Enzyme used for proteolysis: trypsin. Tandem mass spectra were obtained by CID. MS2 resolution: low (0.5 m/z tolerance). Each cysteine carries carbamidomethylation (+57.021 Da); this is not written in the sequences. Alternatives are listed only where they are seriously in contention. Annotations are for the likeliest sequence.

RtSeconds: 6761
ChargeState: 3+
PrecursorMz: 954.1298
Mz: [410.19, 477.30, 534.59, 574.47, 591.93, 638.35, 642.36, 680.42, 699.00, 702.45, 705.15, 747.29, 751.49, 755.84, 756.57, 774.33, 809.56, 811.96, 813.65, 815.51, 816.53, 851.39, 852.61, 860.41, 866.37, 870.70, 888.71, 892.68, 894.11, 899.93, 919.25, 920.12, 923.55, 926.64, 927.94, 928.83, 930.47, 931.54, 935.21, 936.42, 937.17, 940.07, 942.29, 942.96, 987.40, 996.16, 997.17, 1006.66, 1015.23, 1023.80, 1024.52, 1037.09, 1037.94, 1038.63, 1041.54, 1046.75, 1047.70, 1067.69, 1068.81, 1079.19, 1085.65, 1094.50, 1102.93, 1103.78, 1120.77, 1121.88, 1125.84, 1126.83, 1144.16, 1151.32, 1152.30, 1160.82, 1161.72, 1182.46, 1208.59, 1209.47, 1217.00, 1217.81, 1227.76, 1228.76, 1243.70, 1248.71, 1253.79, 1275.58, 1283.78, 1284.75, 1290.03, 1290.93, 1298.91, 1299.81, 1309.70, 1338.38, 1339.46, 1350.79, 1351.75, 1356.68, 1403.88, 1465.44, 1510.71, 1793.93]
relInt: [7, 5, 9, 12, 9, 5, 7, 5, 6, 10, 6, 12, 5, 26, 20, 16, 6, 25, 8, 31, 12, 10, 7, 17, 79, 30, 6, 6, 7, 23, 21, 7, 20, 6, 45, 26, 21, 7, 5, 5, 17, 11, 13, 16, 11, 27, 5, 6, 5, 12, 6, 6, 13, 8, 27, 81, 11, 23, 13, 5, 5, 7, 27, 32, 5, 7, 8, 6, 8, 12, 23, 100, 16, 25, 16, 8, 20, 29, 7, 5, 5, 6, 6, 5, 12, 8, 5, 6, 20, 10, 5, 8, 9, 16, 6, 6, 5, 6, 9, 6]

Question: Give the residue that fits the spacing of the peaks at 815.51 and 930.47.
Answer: Gap: 114.96 | Match: aspartate (D) | Residue mass: 115.03

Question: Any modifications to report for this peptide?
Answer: Yes. To be listed: a heavy SILAC label on K8 and a heavy SILAC label on R23.

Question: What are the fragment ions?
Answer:
mz,ion
574.47,y4
702.45,y5
815.51,y6
930.47,y7
1067.69,y8
534.59,y8(2+)
1182.46,y9
591.93,y9(2+)
1283.78,y10
642.36,y10(2+)
699.00,y11(2+)
1510.71,y12
755.84,y12(2+)
813.65,y13(2+)
870.70,y14(2+)
927.94,y15(2+)
996.16,y16(2+)
1046.75,y17(2+)
1102.93,y18(2+)
1160.82,y19(2+)
774.33,y19(3+)
1217.00,y20(2+)
811.96,y20(3+)
1298.91,y21(2+)
866.37,y21(3+)
899.93,y22(3+)
1006.66,b8
1350.79,b11
1793.93,b15
1023.80,b17(2+)
1144.16,b19(2+)
638.35,b5-H2O
751.49,b6-H2O
816.53,y6+i
931.54,y7+i
1068.81,y8+i
1284.75,y10+i
1351.75,b11+i

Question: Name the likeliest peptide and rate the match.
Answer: YTYIDITK[Label:13C(6)15N(2)]DNDNLTDHDLQFIER[Label:13C(6)15N(4)] (confidence 0.99)